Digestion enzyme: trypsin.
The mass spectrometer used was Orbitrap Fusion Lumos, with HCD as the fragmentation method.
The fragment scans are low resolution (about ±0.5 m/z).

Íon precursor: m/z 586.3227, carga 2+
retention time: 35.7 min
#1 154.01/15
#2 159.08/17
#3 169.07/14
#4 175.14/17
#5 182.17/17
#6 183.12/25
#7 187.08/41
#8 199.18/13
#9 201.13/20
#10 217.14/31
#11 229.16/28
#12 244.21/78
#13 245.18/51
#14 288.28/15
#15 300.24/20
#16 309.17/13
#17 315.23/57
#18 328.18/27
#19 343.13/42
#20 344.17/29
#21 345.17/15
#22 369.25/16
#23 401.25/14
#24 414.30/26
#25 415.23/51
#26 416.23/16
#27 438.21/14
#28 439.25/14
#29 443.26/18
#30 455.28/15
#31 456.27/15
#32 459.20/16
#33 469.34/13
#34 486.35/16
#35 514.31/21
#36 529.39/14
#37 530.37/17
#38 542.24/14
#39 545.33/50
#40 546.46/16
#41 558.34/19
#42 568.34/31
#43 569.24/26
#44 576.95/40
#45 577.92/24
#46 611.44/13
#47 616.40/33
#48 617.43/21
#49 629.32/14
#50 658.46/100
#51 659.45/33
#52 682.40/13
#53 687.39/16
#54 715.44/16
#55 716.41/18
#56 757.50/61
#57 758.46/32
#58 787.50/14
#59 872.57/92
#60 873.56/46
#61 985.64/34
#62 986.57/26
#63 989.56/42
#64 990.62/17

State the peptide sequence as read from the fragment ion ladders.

For precursor m/z 586.3227 and charge 2+: neutral mass 1170.631 Da.

The y series is read from the C-terminus and starts from water plus a proton (19.018):
y2 244.21: +225.19 = a mass that would fit K/Q + P
y3 315.23: +71.02 = A
y4 414.30: +99.07 = V
y5 545.33: +131.03 = M
y6 658.46: +113.13 = L/I
y7 757.50: +99.04 = V
y8 872.57: +115.07 = D
y9 985.64: +113.07 = L/I
From the last y ion to the whole peptide (MH+): 186.00 = a mass that would fit W, or A + D, or E + G, or S + V

The b-ion series, read from the N-terminus, with a start of 1.007 (one proton):
b? 187.08: +186.07 = a mass that would fit W, or A + D, or E + G, or S + V
b? 300.24: +113.16 = L/I
b? 415.23: +114.99 = D
b? 514.31: +99.08 = V

Combined: [186.07]LDVLMVA[225.19]. These steps give only the mass of each gap. L stands for leucine or isoleucine, which have the same mass.

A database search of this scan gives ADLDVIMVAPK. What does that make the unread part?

Gap 186.07 -> AD (186.064)
Gap 225.19 -> PK (225.148)
Whole peptide: calculated 1170.632 Da, measured 1170.631.

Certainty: confident
Assigned peaks:
244.21 y2
315.23 y3
414.30 y4
545.33 y5
658.46 y6
757.50 y7
872.57 y8
985.64 y9
187.08 b2
300.24 b3
415.23 b4
514.31 b5
169.07 b2-H2O
159.08 a2
416.23 b4 13C
546.46 y5 13C
659.45 y6 13C
873.56 y8 13C
986.57 y9 13C